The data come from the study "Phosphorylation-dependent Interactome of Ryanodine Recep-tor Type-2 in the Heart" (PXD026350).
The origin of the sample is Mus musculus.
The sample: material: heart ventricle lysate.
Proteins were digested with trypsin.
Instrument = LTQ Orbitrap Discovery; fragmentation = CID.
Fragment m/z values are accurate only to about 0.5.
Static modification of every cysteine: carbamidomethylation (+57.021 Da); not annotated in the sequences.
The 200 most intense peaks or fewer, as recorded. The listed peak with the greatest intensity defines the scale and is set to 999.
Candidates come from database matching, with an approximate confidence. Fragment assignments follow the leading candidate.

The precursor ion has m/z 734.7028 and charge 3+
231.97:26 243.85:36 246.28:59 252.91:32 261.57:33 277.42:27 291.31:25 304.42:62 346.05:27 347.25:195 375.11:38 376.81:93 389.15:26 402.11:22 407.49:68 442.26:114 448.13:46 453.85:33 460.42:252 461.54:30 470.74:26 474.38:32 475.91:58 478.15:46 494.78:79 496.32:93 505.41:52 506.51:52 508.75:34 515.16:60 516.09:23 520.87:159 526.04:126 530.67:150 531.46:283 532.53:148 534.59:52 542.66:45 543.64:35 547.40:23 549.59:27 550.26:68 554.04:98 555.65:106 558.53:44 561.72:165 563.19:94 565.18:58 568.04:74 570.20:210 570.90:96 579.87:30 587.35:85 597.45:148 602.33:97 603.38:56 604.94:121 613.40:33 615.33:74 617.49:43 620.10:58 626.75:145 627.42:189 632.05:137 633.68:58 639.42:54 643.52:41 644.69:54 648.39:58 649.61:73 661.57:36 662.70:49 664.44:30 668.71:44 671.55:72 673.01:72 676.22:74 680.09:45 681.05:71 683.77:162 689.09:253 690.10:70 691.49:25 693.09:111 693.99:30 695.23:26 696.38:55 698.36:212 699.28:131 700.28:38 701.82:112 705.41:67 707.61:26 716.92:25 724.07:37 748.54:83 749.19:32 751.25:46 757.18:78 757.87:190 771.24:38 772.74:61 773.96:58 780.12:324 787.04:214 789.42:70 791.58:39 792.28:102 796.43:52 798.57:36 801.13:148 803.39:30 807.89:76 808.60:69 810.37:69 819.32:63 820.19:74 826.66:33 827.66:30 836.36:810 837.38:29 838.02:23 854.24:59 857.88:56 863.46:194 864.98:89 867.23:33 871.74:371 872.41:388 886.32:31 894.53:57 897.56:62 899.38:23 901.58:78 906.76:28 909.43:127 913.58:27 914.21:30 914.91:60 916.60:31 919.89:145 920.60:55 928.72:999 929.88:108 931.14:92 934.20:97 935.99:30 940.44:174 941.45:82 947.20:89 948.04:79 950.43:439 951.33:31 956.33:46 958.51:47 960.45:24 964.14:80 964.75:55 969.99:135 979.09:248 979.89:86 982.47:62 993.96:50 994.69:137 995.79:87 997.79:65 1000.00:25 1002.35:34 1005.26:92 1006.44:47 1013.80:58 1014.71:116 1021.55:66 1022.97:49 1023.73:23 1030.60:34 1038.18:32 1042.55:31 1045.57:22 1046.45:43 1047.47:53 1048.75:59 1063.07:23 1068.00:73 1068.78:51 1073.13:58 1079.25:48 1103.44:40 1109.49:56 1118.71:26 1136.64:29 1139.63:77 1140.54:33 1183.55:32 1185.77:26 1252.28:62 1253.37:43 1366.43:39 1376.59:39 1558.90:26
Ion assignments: 347.25 is y3 +TAR, 460.42 is y4 +L, 531.46 is y5 +A, 602.33 is y6 +A, 836.36 is y8 +M(+15.99)S, 950.43 is y9 +N, 632.05 is y12 2+ +QAL, 940.44 is b7, 1139.63 is b9 +QA, 570.20 is b9 2+, 626.75 is b10 2+ +L, 683.77 is b11 2+ +N, 801.13 is b13 2+ +M(+15.99)S, 871.74 is b15 2+ +AA, 928.72 is b16 2+ +L, 979.09 is b17 2+ +T, 1014.71 is b18 2+ +A, 442.26 is y4-H2O, 563.19 is b4-H2O, 748.54 is b12-H2O 2+, 969.99 is b17-H2O 2+, 461.54 is y4 isotope, 837.38 is y8 isotope, 941.45 is b7 isotope, 951.33 is y9 isotope, 1140.54 is b9 isotope
Leading candidate: FRYNEVMQALNM(+15.99)SAALTAR
ID confidence: high, 99%
Close rivals: none close
Mods: oxidation on M12 | Theoretical neutral mass: 2201.0721 Da | Mass error: +6.5 ppm | Bonds covered: 10 of 18 | Source protein: Ryanodine receptor 2 (Ryr2, E9Q401) | Location: 1941-1959 | Species: Mus musculus | Order not fixed by the main ion series: F1-M7, Q8-A9, M12-S13